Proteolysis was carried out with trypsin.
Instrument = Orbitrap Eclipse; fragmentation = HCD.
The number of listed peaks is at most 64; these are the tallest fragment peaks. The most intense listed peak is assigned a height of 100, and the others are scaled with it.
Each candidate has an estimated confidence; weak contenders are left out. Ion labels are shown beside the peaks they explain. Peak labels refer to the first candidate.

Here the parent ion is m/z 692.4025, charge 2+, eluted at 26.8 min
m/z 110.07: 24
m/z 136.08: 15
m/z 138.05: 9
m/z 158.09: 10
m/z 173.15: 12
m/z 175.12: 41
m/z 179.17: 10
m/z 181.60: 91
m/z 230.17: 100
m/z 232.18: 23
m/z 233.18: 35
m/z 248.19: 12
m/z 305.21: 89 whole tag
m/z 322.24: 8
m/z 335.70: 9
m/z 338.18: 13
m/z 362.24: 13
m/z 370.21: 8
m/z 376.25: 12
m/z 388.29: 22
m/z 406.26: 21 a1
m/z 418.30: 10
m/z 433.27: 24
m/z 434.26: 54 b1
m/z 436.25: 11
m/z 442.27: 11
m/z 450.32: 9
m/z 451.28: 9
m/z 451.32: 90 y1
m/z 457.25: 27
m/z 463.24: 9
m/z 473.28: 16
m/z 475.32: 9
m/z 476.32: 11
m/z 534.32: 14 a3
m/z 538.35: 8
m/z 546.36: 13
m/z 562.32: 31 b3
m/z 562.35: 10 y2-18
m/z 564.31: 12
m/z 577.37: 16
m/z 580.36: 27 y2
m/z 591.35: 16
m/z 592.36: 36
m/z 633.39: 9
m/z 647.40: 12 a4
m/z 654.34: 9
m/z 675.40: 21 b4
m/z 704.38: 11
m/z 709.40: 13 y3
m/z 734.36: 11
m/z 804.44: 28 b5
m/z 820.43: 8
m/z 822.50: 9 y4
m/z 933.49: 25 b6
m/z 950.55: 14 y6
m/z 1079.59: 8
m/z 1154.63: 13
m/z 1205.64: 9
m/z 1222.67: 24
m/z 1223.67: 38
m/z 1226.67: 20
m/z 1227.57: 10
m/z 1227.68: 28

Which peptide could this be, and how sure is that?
{"[TMTpro]-EAGIT[Formyl]EK[TMTpro]": 0.90}

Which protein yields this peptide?
Triosephosphate isomerase (Tpi1, P17751), residues 136 to 142.

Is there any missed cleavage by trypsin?
No missed sites.

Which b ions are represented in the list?
b1, b3, b4, b5 and b6.